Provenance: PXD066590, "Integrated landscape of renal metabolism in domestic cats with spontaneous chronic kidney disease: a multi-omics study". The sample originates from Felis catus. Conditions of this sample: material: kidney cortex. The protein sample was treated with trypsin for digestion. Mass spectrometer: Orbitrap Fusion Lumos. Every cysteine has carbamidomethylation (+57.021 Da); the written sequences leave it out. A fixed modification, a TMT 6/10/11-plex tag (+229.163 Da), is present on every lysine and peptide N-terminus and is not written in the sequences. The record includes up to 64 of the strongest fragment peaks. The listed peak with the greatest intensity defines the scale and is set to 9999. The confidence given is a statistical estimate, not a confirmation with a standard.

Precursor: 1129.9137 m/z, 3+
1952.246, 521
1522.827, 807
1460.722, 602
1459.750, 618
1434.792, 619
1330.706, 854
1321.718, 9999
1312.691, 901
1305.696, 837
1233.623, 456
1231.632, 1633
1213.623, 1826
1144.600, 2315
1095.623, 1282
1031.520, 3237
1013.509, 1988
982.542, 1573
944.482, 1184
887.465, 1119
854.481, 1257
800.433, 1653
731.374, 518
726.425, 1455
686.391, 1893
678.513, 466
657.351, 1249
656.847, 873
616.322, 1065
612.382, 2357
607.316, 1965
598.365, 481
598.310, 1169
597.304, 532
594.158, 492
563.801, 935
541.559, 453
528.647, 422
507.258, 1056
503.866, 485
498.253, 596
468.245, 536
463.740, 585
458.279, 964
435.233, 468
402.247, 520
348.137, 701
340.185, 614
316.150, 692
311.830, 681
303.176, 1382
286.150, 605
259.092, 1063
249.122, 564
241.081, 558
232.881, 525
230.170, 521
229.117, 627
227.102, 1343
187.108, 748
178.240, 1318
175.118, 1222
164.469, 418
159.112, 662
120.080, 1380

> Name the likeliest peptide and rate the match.
LDLDNSGSLSVEEFMSLPELQQNPLVQR
Reliability: 99%

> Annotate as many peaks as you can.
175.118 y1; 303.176 y2; 402.247 y3; 612.382 y5; 726.425 y6; 854.481 y7; 982.542 y8; 1095.623 y9; 1321.718 y11; 1434.792 y12; 458.279 b2; 686.391 b4; 800.433 b5; 887.465 b6; 944.482 b7; 1031.520 b8; 1144.600 b9; 1231.632 b10; 1330.706 b11; 1459.750 b12; 286.150 y2-NH3; 1013.509 b8-H2O; 1213.623 b10-H2O; 1312.691 b11-H2O; 159.112 internal SV-CO; 187.108 internal SV; 227.102 internal PE; 229.117 internal DL; 241.081 internal EE-H2O; 259.092 internal EE; 316.150 internal SVE; 340.185 internal LPE; 468.245 internal PELQ; 120.080 imm F; 230.170 tag ion

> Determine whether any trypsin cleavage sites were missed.
There are none.

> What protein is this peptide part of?
Protein phosphatase 3 regulatory subunit B, alpha (PPP3R1, A0ABI7YZ23), residues 61 to 88.

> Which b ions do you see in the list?
b2, b4, b5, b6, b7, b8, b9, b10, b11 and b12.

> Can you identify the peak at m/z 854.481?
mz=854.481; ion=y7; description=the last 7 residues (QNPLVQR), charge 1+